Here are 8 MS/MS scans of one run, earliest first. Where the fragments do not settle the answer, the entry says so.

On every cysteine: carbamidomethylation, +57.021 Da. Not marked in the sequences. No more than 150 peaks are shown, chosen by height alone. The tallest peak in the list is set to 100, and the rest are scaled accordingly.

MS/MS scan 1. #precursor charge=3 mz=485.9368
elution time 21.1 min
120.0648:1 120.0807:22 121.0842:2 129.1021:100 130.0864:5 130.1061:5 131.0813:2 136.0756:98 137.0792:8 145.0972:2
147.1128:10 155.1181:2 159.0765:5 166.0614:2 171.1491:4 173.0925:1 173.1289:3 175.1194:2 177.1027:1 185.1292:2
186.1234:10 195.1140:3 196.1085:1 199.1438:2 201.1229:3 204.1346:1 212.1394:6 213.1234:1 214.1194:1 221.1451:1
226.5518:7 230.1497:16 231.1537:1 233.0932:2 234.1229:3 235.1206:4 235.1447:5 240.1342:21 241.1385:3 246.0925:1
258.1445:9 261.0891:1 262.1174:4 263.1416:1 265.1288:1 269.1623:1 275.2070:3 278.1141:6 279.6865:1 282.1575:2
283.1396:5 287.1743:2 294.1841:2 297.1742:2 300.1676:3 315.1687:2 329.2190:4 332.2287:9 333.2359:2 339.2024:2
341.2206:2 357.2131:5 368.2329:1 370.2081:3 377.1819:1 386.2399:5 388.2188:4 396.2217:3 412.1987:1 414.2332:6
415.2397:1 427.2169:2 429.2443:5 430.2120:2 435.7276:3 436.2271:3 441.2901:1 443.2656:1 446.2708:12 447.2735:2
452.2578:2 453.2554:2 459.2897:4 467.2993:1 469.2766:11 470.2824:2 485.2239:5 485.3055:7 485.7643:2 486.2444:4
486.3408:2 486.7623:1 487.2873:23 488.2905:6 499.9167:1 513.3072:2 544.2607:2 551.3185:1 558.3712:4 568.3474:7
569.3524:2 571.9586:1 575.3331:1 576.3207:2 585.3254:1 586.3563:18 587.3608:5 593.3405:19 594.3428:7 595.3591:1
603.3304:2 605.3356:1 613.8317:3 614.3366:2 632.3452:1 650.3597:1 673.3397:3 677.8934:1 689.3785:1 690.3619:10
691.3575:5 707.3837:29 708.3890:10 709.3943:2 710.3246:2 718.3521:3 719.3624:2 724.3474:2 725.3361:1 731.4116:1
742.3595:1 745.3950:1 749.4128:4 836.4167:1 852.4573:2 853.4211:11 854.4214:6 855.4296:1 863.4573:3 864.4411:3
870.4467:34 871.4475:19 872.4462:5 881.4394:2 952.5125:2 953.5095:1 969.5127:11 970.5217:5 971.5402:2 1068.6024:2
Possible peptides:
1. TKGTVVYNFNGKK (99%)
Mass error: +0.3 ppm
Bonds covered: 11 of 12
Taxon: Fervidobacterium pennivorans
Assignments:
120.0807,immonium F
121.0842,immonium F M+1
129.1021,y(1)-H2O
130.0864,y(1)-NH3
130.1061,y(1)-H2O M+1
131.0813,GT-CO internal
136.0756,immonium Y
137.0792,immonium Y M+1
147.1128,y(1)
159.0765,GT internal
171.1491,VV-CO internal
173.1289,TV-CO internal
186.1234,KG internal
199.1438,VV internal
201.1229,TV internal
212.1394,b(2)-H2O
213.1234,b(2)-NH3
230.1497,b(2)
231.1537,b(2) M+1
234.1229,NF-CO internal
235.1447,b(5)-H2O^2
240.1342,GTV-H2O internal
241.1385,GTV-H2O internal M+1
258.1445,GTV internal
262.1174,NF internal
269.1623,b(3)-H2O
275.2070,y(2)
278.1141,YN internal
287.1743,b(3)
297.1742,y(5)^2
300.1676,NGK internal
332.2287,y(3)
357.2131,GTVV internal
370.2081,b(4)-H2O
377.1819,VYN internal
386.2399,KGTV internal
388.2188,b(4)
427.2169,y(7)-NH3^2
429.2443,y(4)-NH3
435.7276,y(7)^2
436.2271,y(7)^2 M+1
446.2708,y(4)
447.2735,y(4) M+1
469.2766,b(5)-H2O
470.2824,b(5)-H2O M+1
568.3474,b(6)-H2O
569.3524,b(6)-H2O M+1
585.3254,y(10)^2
586.3563,b(6)
587.3608,b(6) M+1
593.3405,y(5)
594.3428,y(5) M+1
613.8317,y(11)^2
614.3366,y(11)^2 M+1
690.3619,y(6)-NH3
707.3837,y(6)
708.3890,y(6) M+1
709.3943,y(6) M+2
731.4116,b(7)-H2O
749.4128,b(7)
853.4211,y(7)-NH3
854.4214,y(7)-NH3 M+1
855.4296,y(7)-NH3 M+2
863.4573,b(8)
870.4467,y(7)
871.4475,y(7) M+1
872.4462,y(7) M+2
969.5127,y(8)
970.5217,y(8) M+1

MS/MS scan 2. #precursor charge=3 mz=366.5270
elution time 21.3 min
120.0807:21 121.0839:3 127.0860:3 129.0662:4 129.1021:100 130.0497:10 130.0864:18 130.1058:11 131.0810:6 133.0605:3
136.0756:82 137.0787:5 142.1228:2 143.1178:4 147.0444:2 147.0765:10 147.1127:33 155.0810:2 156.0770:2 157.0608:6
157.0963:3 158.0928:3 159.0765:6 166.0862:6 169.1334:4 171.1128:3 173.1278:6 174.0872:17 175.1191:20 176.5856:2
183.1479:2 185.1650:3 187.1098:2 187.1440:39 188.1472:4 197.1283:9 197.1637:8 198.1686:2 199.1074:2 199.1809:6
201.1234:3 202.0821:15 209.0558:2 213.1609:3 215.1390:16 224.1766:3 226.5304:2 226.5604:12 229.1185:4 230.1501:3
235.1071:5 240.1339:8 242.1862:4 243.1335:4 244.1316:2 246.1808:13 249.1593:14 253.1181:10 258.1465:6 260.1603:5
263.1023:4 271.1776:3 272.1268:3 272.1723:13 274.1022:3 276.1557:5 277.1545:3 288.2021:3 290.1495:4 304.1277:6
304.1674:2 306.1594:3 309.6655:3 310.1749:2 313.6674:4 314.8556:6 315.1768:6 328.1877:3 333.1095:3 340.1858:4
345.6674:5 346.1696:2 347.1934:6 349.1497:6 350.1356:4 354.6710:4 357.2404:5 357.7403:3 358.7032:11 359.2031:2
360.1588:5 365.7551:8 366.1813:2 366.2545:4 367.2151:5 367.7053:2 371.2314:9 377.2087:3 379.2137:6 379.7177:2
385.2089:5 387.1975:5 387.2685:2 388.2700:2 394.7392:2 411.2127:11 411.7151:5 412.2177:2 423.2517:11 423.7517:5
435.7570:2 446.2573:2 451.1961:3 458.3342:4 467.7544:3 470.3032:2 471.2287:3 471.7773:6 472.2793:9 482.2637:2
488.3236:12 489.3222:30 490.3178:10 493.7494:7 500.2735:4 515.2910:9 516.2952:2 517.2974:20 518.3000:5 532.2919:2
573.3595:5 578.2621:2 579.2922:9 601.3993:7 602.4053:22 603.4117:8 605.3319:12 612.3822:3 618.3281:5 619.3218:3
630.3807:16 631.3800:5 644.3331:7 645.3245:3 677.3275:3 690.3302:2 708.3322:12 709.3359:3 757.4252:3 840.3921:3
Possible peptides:
1. YILEKM[Oxidation]ER (99%)
Mass error: +0.4 ppm
Bonds covered: 6 of 7
Taxon: Fervidobacterium pennivorans
Assignments:
136.0756,immonium Y
137.0787,immonium Y M+1
158.0928,y(1)-NH3
175.1191,y(1)
249.1593,a(2)
277.1545,b(2)
290.1495,y(4)^2
345.6674,y(5)-H2O^2
346.1696,y(5)-H2O^2 M+1
354.6710,y(5)^2
379.2137,y(6)-CH4SO^2
379.7177,y(6)-CH4SO^2 M+1
387.1975,y(3)-CH4SO
411.2127,y(6)^2
411.7151,y(6)^2 M+1
412.2177,y(6)^2 M+2
435.7570,y(7)-CH4SO^2
451.1961,y(3)
467.7544,y(7)^2
515.2910,y(4)-CH4SO
516.2952,y(4)-CH4SO M+1
579.2922,y(4)
644.3331,y(5)-CH4SO
690.3302,y(5)-H2O
708.3322,y(5)
709.3359,y(5) M+1
757.4252,y(6)-CH4SO
Probably mixed in: TGDVIVK [z=2] - y(1) 147.1127, b(2) 159.0765, y(2) 246.1808, b(3) 274.1022, y(4) 458.3342, y(5) 573.3595, y(6) 630.3807

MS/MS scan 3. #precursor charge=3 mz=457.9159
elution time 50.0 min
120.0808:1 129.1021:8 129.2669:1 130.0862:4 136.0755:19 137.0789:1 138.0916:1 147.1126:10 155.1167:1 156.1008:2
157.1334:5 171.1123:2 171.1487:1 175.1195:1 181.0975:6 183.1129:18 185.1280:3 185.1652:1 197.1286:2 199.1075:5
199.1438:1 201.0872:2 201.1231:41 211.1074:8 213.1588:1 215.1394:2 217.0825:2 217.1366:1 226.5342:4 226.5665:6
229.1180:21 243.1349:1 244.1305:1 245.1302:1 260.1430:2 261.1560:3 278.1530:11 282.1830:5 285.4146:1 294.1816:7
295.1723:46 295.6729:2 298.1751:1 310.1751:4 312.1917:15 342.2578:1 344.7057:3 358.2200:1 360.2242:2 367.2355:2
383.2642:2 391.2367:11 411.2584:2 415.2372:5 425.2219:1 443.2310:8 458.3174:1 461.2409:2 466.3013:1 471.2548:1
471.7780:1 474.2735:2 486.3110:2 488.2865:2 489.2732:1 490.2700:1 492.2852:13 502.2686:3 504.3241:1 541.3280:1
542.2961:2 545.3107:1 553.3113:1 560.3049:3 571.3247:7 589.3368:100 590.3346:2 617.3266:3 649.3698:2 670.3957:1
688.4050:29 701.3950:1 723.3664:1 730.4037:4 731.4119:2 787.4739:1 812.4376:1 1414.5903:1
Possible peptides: none found

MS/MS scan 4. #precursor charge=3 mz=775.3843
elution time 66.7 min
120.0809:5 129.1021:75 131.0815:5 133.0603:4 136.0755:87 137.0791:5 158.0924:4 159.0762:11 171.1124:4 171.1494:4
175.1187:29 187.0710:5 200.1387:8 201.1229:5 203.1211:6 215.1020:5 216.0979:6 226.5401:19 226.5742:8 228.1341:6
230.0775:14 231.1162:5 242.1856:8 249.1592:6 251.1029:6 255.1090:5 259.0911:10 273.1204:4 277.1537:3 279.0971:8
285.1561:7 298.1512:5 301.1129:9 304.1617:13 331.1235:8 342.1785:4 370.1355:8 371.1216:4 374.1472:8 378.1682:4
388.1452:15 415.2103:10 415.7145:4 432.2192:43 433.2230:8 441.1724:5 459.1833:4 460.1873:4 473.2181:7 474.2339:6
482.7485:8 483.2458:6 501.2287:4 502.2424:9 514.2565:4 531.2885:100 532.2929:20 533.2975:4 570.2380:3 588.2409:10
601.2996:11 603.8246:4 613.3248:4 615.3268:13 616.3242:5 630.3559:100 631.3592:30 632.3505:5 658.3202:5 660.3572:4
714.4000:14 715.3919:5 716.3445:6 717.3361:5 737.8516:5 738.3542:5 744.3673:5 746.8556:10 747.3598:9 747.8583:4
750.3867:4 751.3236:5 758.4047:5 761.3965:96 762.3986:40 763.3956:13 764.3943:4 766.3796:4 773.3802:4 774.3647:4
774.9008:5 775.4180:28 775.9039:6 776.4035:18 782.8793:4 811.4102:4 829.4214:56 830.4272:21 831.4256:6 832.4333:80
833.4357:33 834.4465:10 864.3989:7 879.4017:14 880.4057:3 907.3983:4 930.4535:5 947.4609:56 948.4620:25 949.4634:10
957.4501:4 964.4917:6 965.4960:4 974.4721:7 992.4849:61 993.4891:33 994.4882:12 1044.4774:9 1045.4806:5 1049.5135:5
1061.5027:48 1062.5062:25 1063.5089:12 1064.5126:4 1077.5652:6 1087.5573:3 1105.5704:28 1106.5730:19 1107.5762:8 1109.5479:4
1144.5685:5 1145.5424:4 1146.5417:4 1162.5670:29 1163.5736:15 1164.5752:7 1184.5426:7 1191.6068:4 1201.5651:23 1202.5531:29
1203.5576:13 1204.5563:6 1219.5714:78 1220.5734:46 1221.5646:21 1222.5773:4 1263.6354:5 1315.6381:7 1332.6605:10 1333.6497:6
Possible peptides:
1. IKGAGGMVDYLGTNDAMVVQER (98%)
Mass error: +0.4 ppm
Bonds covered: 15 of 21
Taxon: Fervidobacterium pennivorans
Assignments:
131.0815,GT-CO internal
136.0755,immonium Y
137.0791,immonium Y M+1
158.0924,y(1)-NH3
159.0762,GT internal
171.1124,LG internal
175.1187,y(1)
187.0710,DA internal
200.1387,VQ-CO internal
203.1211,MV-CO internal
215.1020,VD internal
216.0979,TN internal
228.1341,VQ internal
230.0775,ND internal
231.1162,MV internal
242.1856,b(2)
249.1592,YL-CO internal
251.1029,DY-CO internal
255.1090,GTN-H2O internal
273.1204,GTN internal
277.1537,YL internal
279.0971,DY internal
301.1129,NDA internal
304.1617,y(2)
331.1235,TND internal
378.1682,VDY internal
388.1452,GTND internal
415.2103,b(9)^2
415.7145,b(9)^2 M+1
432.2192,y(3)
433.2230,y(3) M+1
474.2339,y(8)^2
514.2565,y(4)-NH3
531.2885,y(4)
532.2929,y(4) M+1
533.2975,y(4) M+2
613.3248,y(5)-NH3
615.3268,b(7)
630.3559,y(5)
631.3592,y(5) M+1
658.3202,y(12)-NH3^2
714.4000,b(8)
737.8516,b(15)-H2O^2
738.3542,b(15)-H2O^2 M+1
744.3673,y(6)-NH3
746.8556,b(15)^2
747.3598,b(15)^2 M+1
747.8583,b(15)^2 M+2
761.3965,y(6)
762.3986,y(6) M+1
763.3956,y(6) M+2
764.3943,y(6) M+3
811.4102,b(9)-H2O
829.4214,b(9)
830.4272,b(9) M+1
831.4256,b(9) M+2
832.4333,y(7)
833.4357,y(7) M+1
834.4465,y(7) M+2
947.4609,y(8)
948.4620,y(8) M+1
949.4634,y(8) M+2
964.4917,a(10)
965.4960,a(10) M+1
974.4721,b(10)-H2O
992.4849,b(10)
993.4891,b(10) M+1
994.4882,b(10) M+2
1044.4774,y(9)-NH3
1045.4806,y(9)-NH3 M+1
1061.5027,y(9)
1062.5062,y(9) M+1
1063.5089,y(9) M+2
1064.5126,y(9) M+3
1087.5573,b(11)-H2O
1105.5704,b(11)
1106.5730,b(11) M+1
1107.5762,b(11) M+2
1162.5670,parent^2
1201.5651,y(11)-H2O
1202.5531,y(11)-NH3
1203.5576,y(11)-NH3 M+1
1204.5563,y(11)-NH3 M+2
1219.5714,y(11)
1220.5734,y(11) M+1
1263.6354,b(13)
1315.6381,y(12)-NH3
1332.6605,y(12)

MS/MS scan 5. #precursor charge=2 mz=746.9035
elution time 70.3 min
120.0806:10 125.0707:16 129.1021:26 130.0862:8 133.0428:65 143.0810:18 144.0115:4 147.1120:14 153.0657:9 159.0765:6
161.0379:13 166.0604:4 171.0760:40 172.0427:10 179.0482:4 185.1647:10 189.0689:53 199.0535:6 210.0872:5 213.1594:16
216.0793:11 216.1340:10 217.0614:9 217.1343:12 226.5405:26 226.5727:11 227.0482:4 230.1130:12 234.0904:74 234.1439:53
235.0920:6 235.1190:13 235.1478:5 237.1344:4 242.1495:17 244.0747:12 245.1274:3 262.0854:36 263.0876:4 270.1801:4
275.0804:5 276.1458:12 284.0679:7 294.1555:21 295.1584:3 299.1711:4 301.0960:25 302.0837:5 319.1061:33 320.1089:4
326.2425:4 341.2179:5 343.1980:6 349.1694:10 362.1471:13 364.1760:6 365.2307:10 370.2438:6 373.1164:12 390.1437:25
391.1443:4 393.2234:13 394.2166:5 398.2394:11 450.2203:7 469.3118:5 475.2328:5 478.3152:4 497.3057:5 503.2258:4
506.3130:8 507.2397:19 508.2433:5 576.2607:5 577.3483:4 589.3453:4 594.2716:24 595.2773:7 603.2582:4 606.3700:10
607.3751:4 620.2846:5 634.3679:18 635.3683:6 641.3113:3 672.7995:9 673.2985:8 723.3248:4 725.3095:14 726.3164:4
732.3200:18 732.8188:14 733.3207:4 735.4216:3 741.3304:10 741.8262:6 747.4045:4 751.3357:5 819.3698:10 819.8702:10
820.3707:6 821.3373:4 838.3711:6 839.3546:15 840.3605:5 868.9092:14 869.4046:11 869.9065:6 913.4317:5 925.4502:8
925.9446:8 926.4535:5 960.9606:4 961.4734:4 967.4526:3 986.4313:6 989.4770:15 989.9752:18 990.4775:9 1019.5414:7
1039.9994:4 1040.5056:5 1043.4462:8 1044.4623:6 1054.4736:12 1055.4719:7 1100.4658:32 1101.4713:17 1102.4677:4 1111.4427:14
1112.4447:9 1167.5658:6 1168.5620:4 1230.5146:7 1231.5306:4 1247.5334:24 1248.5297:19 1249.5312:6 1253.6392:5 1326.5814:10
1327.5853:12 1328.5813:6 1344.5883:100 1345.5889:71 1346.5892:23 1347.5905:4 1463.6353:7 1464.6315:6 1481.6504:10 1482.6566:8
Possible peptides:
1. VLLLSESGYEINR (85%)
2. another sequence or form (15%)
Mass error: -0.6 ppm
Bonds covered: 4 of 12
Taxon: Fervidobacterium pennivorans
Assignments:
185.1647,a(2)
213.1594,b(2)
326.2425,b(3)
967.4526,y(8)
1054.4736,y(9)
1055.4719,y(9) M+1
1167.5658,y(10)
1168.5620,y(10) M+1
Probably mixed in: CTGALVGVHPFGGFNMSGTDSK [z=3] - y(1) 147.1120, y(2) 234.1439, b(2) 262.0854, b(3) 319.1061, y(3) 349.1694, b(4) 390.1437, y(4) 450.2203, b(5) 503.2258, y(5) 507.2397, y(6) 594.2716, y(7) 725.3095, y(8) 839.3546, y(9) 986.4313, y(10) 1043.4462, y(11) 1100.4658, y(12) 1247.5334, y(13) 1344.5883, y(14) 1481.6504

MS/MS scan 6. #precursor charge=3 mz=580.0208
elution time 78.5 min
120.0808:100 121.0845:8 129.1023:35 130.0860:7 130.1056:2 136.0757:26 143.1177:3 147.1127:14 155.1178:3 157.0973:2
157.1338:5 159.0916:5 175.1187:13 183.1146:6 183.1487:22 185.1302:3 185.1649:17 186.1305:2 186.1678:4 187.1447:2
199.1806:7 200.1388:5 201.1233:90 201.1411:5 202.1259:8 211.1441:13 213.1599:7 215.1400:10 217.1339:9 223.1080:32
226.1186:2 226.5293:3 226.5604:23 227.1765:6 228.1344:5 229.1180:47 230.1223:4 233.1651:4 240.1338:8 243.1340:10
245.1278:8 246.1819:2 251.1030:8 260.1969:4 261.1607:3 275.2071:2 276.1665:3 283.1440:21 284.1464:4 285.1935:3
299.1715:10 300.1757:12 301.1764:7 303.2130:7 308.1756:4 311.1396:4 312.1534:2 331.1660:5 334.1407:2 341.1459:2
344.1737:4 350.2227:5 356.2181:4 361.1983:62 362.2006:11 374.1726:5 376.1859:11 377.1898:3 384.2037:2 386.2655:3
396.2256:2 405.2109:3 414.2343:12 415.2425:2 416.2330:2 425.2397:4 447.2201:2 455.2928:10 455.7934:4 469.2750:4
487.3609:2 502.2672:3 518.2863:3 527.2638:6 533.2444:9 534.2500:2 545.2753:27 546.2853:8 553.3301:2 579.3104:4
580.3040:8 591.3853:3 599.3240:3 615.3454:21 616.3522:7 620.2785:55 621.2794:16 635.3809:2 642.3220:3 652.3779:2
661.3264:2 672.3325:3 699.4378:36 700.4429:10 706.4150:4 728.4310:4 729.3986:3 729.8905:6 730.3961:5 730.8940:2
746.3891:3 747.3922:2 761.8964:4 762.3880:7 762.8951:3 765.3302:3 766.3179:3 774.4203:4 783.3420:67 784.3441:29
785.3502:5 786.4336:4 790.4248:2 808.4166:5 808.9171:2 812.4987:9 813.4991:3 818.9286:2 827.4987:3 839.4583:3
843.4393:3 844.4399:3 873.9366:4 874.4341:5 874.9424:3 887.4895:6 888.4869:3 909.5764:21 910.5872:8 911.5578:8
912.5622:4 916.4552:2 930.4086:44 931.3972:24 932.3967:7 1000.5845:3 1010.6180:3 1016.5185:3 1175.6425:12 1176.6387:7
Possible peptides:
1. IGTKIEGIVVLPLETR (90%)
Mass error: +0.3 ppm
Bonds covered: 8 of 15
Taxon: Fervidobacterium pennivorans
Assignments:
143.1177,a(2)
175.1187,y(1)
276.1665,y(2)
299.1715,y(5)-H2O^2
308.1756,y(5)^2
405.2109,y(3)
518.2863,y(4)
615.3454,y(5)
616.3522,y(5) M+1
728.4310,y(6)
812.4987,b(8)
813.4991,b(8) M+1
827.4987,y(7)
911.5578,b(9)
912.5622,b(9) M+1
1010.6180,b(10)
Probably mixed in: DLFYSGDWR [z=2] - b(2) 229.1180, y(2) 361.1983, b(3) 376.1859, y(4) 533.2444, y(5) 620.2785, y(6) 783.3420, y(7) 930.4086

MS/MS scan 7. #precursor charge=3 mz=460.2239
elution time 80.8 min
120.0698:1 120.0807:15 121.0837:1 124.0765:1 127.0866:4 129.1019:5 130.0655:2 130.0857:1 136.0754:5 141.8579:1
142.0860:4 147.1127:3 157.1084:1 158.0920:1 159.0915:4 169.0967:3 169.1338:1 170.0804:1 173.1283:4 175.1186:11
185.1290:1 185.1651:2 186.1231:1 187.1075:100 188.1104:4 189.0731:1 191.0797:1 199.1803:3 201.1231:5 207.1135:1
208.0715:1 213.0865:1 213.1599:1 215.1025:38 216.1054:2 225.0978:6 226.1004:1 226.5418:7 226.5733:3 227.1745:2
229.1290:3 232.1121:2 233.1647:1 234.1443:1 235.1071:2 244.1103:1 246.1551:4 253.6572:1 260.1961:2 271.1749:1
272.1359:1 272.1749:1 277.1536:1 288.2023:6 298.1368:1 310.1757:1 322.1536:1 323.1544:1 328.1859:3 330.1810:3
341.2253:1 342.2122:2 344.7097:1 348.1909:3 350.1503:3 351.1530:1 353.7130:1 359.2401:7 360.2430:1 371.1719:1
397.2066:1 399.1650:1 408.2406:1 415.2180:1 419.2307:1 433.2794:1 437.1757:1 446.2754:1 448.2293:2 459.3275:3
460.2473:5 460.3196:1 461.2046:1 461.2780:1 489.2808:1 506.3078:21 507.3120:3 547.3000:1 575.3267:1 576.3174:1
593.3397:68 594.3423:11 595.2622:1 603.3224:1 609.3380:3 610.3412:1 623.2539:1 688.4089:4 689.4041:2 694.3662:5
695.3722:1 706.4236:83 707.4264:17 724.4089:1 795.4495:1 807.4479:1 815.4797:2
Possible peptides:
1. SHPDWFYWIK (90%)
Mass error: -0.5 ppm
Bonds covered: 8 of 9
Taxon: Fervidobacterium pennivorans
Assignments:
120.0807,immonium F
121.0837,immonium F M+1
129.1019,y(1)-H2O
130.0857,y(1)-NH3
136.0754,immonium Y
147.1127,y(1)
159.0915,immonium W
225.0978,b(2)
226.1004,b(2) M+1
260.1961,y(2)
322.1536,b(3)
437.1757,b(4)
446.2754,y(3)
595.2622,a(5)
609.3380,y(4)
610.3412,y(4) M+1
623.2539,b(5)
Probably mixed in: DVLSFIAR [z=2] - y(1) 175.1186, b(2) 215.1025, y(2) 246.1551, b(3) 328.1859, y(3) 359.2401, b(4) 415.2180, y(4) 506.3078, y(5) 593.3397, y(6) 706.4236

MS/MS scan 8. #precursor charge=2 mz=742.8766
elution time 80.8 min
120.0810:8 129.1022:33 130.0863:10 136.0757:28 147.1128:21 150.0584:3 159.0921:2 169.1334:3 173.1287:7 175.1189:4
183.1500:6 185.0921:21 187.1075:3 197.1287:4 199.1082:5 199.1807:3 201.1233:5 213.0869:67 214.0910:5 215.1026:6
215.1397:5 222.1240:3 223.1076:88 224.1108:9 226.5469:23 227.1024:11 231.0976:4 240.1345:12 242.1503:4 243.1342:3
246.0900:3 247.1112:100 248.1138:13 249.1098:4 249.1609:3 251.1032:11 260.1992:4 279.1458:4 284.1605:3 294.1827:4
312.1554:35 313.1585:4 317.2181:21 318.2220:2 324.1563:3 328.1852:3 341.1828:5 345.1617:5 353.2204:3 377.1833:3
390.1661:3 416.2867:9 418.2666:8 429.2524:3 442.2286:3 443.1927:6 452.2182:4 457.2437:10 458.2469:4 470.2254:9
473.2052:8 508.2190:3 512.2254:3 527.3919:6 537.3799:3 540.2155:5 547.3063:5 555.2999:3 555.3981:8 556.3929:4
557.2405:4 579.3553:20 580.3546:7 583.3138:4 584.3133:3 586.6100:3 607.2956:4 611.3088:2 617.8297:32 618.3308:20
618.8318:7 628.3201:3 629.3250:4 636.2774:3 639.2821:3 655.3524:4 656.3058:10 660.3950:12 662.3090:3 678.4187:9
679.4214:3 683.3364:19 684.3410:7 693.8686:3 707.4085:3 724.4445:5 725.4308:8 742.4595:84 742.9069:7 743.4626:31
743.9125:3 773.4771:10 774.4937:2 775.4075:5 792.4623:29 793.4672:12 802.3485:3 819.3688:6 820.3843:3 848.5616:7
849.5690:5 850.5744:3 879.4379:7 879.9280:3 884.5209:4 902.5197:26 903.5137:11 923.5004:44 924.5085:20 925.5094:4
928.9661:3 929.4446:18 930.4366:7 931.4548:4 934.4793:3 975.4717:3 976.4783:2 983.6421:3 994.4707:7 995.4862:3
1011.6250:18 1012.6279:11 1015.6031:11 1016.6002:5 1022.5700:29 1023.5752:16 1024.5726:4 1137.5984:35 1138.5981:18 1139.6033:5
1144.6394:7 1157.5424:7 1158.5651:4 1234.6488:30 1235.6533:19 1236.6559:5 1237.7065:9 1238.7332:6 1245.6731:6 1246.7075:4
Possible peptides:
1. SYPDVMNVYVGLK (99%)
Mass error: +0.4 ppm
Bonds covered: 11 of 12
Taxon: Fervidobacterium pennivorans
Assignments:
129.1022,y(1)-H2O
130.0863,y(1)-NH3
136.0757,immonium Y
147.1128,y(1)
223.1076,a(2)
224.1108,a(2) M+1
251.1032,b(2)
260.1992,y(2)
312.1554,PDV internal
313.1585,PDV internal M+1
317.2181,y(3)
318.2220,y(3) M+1
345.1617,VMN internal
377.1833,NVY internal
416.2867,y(4)
443.1927,PDVM internal
508.2190,MNVY internal
557.2405,PDVMN internal
579.3553,y(5)
580.3546,y(5) M+1
617.8297,y(11)^2
618.3308,y(11)^2 M+1
618.8318,y(11)^2 M+2
656.3058,PDVMNV internal
678.4187,y(6)
679.4214,y(6) M+1
792.4623,y(7)
793.4672,y(7) M+1
923.5004,y(8)
924.5085,y(8) M+1
925.5094,y(8) M+2
1022.5700,y(9)
1023.5752,y(9) M+1
1024.5726,y(9) M+2
1137.5984,y(10)
1138.5981,y(10) M+1
1139.6033,y(10) M+2
1234.6488,y(11)
1235.6533,y(11) M+1
1236.6559,y(11) M+2

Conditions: Source species: Fervidobacterium pennivorans DSM 9078. Protein cleavage by trypsin. The experiment used Orbitrap Exploris 480 as its mass spectrometer.